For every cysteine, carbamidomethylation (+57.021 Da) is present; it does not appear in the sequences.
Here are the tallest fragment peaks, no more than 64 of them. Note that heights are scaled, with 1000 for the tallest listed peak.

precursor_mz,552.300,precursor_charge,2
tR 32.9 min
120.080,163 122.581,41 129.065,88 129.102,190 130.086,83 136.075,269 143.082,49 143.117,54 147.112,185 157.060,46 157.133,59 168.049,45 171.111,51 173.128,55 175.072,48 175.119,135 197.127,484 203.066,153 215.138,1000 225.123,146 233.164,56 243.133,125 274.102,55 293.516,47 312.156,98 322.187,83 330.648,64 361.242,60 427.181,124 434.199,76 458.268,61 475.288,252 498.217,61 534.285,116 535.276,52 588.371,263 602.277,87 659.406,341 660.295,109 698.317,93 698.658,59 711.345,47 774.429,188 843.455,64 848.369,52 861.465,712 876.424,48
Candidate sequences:
  EISDAINTLK - 99%
Modified residues: none
Formula: C47H82N12O18
Monoisotopic mass: 1102.5870 Da
Explained intensity: 62%
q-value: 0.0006
Precursor neutral mass: 1102.585 Da
Order taken from the database: E1-I2, T8-L9
Peaks accounted for:
y1	147.112
y3	361.242
y4	475.288
y5	588.371
y6	659.406
y7	774.429
y8	861.465
b2	243.133
y1-H2O	129.102
y1-NH3	130.086
y8-H2O	843.455
b2-H2O	225.123
b3-H2O	312.156
b4-H2O	427.181
b5-H2O	498.217
a2	215.138
internal-SD-CO	175.072
internal-SD	203.066
internal-SDA	274.102

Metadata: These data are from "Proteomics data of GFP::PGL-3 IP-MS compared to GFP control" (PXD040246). Source organism: Caenorhabditis elegans. The sample: material: embryos; treatment: heat stress (26 °C); extract: GFP-Trap immunoprecipitation. The proteins underwent trypsin digestion. The peptide ions were fragmented by HCD; the mass spectrometer was Orbitrap Exploris 480.